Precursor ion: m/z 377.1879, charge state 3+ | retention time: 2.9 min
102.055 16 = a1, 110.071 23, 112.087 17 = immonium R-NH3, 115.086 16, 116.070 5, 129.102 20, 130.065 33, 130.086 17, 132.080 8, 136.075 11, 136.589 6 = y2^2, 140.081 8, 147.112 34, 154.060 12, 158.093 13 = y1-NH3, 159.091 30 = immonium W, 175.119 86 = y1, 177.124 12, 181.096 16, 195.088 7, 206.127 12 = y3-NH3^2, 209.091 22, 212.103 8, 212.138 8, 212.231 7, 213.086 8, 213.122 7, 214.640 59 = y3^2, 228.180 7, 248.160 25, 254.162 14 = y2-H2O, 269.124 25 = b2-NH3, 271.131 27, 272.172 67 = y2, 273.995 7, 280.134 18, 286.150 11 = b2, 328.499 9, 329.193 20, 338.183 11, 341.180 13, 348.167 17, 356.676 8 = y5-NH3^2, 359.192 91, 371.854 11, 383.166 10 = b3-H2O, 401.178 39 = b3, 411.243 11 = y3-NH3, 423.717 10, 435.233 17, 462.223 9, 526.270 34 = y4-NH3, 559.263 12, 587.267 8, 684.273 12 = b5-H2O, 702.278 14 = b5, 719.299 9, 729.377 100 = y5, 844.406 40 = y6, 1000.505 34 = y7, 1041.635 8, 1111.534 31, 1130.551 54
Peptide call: ERDWDRPR - 0.99
Chemical formula: C47H72N18O15 | Precursor mass error: -0.5 ppm | Bonds covered: 6 of 7 | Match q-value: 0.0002 | Residues whose order the peaks leave open: W4-D5

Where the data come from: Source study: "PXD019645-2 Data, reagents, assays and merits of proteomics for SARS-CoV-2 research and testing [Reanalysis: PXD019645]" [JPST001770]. Proteins were proteolysed with trypsin. Spectra from Orbitrap Fusion Lumos.